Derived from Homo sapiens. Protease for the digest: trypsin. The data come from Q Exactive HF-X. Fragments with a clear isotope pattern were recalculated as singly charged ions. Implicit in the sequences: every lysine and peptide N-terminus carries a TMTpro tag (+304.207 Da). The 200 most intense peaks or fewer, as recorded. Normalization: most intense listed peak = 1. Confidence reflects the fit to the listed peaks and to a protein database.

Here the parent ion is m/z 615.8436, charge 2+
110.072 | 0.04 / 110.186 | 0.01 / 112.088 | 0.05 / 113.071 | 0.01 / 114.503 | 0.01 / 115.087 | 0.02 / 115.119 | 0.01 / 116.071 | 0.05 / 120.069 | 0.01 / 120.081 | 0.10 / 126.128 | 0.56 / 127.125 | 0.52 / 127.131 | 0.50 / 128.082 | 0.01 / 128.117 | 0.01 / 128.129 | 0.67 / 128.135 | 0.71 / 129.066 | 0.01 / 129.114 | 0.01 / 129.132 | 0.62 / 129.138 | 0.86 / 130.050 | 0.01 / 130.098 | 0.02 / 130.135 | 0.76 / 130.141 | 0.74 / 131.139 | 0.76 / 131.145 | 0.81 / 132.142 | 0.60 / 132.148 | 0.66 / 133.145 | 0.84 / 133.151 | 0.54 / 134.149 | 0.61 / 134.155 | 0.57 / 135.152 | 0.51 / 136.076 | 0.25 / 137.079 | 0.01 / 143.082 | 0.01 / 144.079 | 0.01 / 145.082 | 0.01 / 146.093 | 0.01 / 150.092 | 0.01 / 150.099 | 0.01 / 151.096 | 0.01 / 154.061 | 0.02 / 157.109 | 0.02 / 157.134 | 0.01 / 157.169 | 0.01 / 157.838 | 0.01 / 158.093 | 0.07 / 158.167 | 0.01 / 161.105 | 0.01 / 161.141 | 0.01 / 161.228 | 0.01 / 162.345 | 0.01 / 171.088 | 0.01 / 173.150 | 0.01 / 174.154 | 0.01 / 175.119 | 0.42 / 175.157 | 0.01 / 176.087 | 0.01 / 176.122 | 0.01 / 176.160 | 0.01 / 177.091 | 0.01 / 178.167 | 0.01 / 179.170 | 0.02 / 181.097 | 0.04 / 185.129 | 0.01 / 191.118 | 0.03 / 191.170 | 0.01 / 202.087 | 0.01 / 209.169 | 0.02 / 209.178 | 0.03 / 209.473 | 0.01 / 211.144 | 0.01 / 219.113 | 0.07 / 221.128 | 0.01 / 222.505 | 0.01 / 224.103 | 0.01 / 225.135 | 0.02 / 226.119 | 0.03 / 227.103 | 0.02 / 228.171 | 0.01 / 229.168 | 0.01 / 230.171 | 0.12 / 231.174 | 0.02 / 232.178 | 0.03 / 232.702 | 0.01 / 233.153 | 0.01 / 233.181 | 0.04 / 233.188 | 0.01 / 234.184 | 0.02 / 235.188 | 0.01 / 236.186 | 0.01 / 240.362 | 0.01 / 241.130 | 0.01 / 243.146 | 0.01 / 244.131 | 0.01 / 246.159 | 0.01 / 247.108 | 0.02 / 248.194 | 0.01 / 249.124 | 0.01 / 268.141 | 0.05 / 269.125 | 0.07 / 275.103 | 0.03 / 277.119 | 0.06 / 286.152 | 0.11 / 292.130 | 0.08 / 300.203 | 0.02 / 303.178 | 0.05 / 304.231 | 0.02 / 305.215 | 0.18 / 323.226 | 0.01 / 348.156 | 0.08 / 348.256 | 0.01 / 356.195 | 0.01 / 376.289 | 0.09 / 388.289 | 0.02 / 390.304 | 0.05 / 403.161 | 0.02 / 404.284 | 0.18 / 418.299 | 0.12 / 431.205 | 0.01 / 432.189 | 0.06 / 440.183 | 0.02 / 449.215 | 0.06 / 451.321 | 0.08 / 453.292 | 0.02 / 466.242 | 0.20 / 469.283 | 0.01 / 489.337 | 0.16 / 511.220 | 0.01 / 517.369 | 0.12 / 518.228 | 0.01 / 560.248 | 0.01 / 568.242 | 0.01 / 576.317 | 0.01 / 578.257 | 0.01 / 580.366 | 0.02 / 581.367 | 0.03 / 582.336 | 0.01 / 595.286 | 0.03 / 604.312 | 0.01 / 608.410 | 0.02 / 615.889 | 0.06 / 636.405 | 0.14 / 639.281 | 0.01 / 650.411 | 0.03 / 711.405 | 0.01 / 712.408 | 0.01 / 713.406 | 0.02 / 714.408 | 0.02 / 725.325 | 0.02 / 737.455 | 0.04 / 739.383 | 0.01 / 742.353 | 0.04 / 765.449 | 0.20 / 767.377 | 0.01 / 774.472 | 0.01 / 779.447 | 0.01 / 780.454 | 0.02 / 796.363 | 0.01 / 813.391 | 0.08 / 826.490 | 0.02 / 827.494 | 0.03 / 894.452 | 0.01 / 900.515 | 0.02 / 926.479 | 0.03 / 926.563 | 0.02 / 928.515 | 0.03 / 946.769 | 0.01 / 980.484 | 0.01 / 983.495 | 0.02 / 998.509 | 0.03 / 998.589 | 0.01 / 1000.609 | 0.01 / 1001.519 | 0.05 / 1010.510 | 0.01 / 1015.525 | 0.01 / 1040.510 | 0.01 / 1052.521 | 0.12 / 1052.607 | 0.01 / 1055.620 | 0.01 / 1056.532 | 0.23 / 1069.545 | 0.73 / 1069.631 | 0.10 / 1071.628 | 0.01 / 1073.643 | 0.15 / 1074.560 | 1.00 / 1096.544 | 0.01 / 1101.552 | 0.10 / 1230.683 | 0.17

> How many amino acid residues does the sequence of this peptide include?
The peptide has 7 residues.

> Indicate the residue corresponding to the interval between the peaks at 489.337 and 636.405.
For a gap of 147.068, the match is phenylalanine (F), with residue mass 147.068.

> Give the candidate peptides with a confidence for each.
LAFEYQR (0.99)

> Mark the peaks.
y1 (175.119), y2 (303.178), y3 (466.242), y4 (595.286), y5 (742.353), y6 (813.391), b1 (418.299), b2 (489.337), b3 (636.405), b4 (765.449), b5 (928.515), y1-H2O (157.109), y1-NH3 (158.093), y2-NH3 (286.152), y3-NH3 (449.215), y4-NH3 (578.257), y5-NH3 (725.325), y6-NH3 (796.363), a1 (390.304), a3 (608.410), a4 (737.455), a5 (900.515), precursor (1230.683), internal AFE (348.156), internal FEY (440.183), internal AFEY (511.220), internal FEYQ (568.242), imm R-NH3 (112.088), imm F (120.081), imm R (129.114), imm Y (136.076), whole tag (305.215), tag reporter (126.128), tag reporter (127.125), tag reporter (127.131), tag reporter (128.129), tag reporter (128.135), tag reporter (129.132), tag reporter (129.138), tag reporter (130.135), tag reporter (130.141), tag reporter (131.139), tag reporter (131.145), tag reporter (132.142), tag reporter (132.148), tag reporter (133.145), tag reporter (133.151), tag reporter (134.149), tag reporter (134.155), tag reporter (135.152), imm Y M+1 (137.079), y1 M+1 (176.122)